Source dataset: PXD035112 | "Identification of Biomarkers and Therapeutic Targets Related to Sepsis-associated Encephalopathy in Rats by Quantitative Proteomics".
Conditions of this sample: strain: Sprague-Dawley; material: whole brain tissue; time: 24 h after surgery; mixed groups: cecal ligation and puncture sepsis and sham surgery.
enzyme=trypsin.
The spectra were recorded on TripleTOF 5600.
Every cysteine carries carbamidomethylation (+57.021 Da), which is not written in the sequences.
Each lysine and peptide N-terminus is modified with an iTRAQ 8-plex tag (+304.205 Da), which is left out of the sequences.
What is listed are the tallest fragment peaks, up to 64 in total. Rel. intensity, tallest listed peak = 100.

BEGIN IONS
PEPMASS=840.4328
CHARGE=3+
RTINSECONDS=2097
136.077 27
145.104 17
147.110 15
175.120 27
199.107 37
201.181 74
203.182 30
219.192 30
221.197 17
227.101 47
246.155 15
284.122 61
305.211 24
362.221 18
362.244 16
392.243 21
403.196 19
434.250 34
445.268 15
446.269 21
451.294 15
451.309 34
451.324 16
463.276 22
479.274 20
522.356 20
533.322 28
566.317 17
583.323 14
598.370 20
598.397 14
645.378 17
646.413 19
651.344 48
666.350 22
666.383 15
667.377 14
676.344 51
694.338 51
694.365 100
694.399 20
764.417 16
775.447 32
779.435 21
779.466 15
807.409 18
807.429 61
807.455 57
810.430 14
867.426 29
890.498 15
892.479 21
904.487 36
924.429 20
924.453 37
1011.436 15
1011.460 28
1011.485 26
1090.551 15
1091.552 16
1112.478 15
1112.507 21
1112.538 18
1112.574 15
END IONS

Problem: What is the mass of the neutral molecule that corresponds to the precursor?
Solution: Subtract 1.00728 from the m/z and multiply the result by 3: 2518.277 Da.

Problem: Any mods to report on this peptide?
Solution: Negative.

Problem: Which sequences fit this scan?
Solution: SSSQIPEGFGLTSGGSNYSLAR [99%]

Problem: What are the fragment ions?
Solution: 175.120 (y1); 246.155 (y2); 446.269 (y4); 867.426 (y8); 924.453 (y9); 1011.485 (y10); 1112.538 (y11); 392.243 (b1); 479.274 (b2); 566.317 (b3); 694.365 (b4); 807.455 (b5); 904.487 (b6); 1090.551 (b8); 676.344 (b4-H2O); 284.122 (int. PEG); 136.077 (Y immonium); 305.211 (intact tag); 1091.552 (b8 13C)

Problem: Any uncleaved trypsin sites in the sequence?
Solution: None.

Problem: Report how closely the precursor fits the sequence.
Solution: Error in ppm: +6.3 (calculated m/z 840.4275).

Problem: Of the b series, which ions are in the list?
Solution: b1, b2, b3, b4, b5, b6 and b8.